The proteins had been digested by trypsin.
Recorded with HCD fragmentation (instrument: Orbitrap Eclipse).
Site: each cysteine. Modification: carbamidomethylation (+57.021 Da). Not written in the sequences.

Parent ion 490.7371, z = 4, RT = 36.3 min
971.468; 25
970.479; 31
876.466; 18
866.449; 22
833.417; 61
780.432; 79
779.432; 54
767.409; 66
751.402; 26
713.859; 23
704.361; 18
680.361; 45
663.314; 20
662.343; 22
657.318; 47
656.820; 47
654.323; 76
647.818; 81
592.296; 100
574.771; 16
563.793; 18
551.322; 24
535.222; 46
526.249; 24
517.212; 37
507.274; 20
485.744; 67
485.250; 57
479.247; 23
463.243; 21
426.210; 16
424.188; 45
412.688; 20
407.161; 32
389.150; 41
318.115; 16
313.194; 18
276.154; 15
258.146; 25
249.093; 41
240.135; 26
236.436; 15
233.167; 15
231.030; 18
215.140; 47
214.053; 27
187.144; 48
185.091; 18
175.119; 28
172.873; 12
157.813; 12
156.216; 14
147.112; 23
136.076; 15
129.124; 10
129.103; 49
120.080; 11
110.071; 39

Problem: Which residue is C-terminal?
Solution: Lysine, symbol K.

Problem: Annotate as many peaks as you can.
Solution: H immonium = 110.071, y1-H2O = 129.103, Y immonium = 136.076, y1 = 147.112, b2-CH4SO = 185.091, b2 = 249.093, y2-H2O = 258.146, y2 = 276.154, b3-H2O = 318.115, b4-H2O = 389.150, b4 = 407.161, y8++ = 485.744, b5-H2O = 517.212, y4 = 526.249, b5 = 535.222, y10++ = 563.793, y11++ = 592.296, y12-H2O++ = 647.818, y12++ = 656.820, y12++ 13C = 657.318, y5 = 663.314, y13-H2O++ = 704.361, y7 = 833.417, y8 = 970.479

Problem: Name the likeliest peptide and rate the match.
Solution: TM[Oxidation]SAQIEGGVHGLHSYEK (0.99)

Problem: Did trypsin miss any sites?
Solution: Count: 0.

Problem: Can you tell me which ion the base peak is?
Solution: m/z 592.296 is due to y11++, that is, the last 11 residues (GGVHGLHSYEK), charge 2+.

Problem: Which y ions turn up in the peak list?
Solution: y1, y2, y4, y5, y7, y8, y10, y11 and y12.